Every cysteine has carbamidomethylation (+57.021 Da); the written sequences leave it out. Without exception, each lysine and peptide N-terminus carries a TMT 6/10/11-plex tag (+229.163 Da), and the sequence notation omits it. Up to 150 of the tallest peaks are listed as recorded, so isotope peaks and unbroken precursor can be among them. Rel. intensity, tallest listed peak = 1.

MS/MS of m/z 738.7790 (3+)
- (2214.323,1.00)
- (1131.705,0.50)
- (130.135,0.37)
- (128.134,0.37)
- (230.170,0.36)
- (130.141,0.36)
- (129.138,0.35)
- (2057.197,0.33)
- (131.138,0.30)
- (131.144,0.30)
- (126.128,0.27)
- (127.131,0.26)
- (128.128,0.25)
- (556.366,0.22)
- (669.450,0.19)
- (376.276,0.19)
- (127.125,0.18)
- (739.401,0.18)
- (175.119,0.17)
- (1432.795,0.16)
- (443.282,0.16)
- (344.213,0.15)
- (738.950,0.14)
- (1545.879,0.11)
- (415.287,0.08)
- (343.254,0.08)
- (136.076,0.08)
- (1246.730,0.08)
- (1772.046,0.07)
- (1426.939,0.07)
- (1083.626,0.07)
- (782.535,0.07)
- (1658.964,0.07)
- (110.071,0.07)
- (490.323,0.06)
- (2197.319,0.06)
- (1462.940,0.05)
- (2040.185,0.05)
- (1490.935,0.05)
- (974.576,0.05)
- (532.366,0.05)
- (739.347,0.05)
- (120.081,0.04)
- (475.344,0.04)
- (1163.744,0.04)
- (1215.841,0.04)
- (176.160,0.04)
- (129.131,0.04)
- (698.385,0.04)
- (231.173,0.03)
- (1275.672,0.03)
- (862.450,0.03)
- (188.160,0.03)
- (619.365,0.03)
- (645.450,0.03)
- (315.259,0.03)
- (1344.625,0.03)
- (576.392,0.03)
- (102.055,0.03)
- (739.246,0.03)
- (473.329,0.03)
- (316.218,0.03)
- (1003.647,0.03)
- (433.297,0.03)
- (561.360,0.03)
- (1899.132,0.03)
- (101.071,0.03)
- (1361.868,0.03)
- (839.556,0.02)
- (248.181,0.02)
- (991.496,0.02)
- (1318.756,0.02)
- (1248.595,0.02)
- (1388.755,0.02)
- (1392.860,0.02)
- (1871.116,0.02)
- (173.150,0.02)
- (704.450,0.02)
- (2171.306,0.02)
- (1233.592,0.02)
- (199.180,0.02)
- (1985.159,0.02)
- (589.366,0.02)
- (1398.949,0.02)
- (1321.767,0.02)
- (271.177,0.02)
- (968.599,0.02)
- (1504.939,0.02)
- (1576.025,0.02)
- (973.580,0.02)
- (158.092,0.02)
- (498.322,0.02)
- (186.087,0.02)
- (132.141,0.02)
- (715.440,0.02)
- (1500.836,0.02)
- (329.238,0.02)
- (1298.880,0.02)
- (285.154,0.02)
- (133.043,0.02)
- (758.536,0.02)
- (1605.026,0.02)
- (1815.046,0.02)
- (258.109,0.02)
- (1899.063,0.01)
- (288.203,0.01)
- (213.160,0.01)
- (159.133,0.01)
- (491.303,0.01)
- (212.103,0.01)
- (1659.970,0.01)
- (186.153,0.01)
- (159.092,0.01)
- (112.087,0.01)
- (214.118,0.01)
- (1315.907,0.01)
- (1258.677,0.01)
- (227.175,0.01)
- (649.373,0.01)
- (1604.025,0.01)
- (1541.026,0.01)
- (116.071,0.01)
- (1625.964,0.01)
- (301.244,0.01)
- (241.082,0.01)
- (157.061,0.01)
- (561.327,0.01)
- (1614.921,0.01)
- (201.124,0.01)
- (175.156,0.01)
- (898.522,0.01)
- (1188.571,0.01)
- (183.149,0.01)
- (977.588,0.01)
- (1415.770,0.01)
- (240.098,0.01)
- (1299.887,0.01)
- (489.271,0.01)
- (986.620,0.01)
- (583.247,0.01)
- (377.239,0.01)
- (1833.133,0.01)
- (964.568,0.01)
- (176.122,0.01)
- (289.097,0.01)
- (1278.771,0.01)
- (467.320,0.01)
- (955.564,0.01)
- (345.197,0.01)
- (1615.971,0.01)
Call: NVLLLGEDGAGKTSLIR
Probability: 99%
Calculated mass: 2213.3149 Da
Mass error: +0.1 ppm
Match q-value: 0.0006
Protein: Cytoplasmic dynein 1 light intermediate chain 1 (DYNC1LI1, Q9Y6G9)
Organism: Homo sapiens
Precursor neutral mass: 2213.315 Da
Stretches of unproven order: G9-A10, G11-K12, T13-L15
Fragment ions: {"102.055": "immonium E", "112.087": "immonium R-NH3", "126.128": "reporter ion", "127.125": "reporter ion", "127.131": "reporter ion", "128.128": "reporter ion", "128.134": "reporter ion", "129.131": "reporter ion", "129.138": "reporter ion", "130.135": "reporter ion", "130.141": "reporter ion", "131.138": "reporter ion", "131.144": "reporter ion", "132.141": "reporter ion isotope", "158.092": "y(1)-NH3", "175.119": "y(1)", "176.122": "y(1) isotope", "186.087": "int(GAG)", "230.170": "cleaved tag", "231.173": "cleaved tag isotope", "271.177": "y(2)-NH3", "288.203": "y(2)", "316.218": "a(1)", "344.213": "b(1)", "415.287": "a(2)", "443.282": "b(2)", "556.366": "b(3)", "589.366": "y(5)", "669.450": "b(4)", "782.535": "b(5)", "839.556": "b(6)", "898.522": "b(14)-H2O++", "968.599": "b(7)", "986.620": "y(7)-NH3", "1003.647": "y(7)", "1083.626": "b(8)", "1131.705": "y(9)", "1246.730": "y(10)", "1415.770": "y(12)-NH3", "1432.795": "y(12)", "1545.879": "y(13)", "1625.964": "b(12)", "1658.964": "y(14)", "1659.970": "y(14) isotope", "1772.046": "y(15)", "1871.116": "y(16)", "2214.323": "p"}

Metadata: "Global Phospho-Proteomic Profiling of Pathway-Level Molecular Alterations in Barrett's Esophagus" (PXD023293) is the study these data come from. The sample comes from Homo sapiens. Experimental condition: material: esophageal biopsy; multiplexed: Barrett's esophagus, paired adjacent normal and non-Barrett's control biopsies. The enzyme used for digestion was trypsin. What were the spectra measured on? Q Exactive HF-X. Note that fragments of known charge are reported as if singly charged.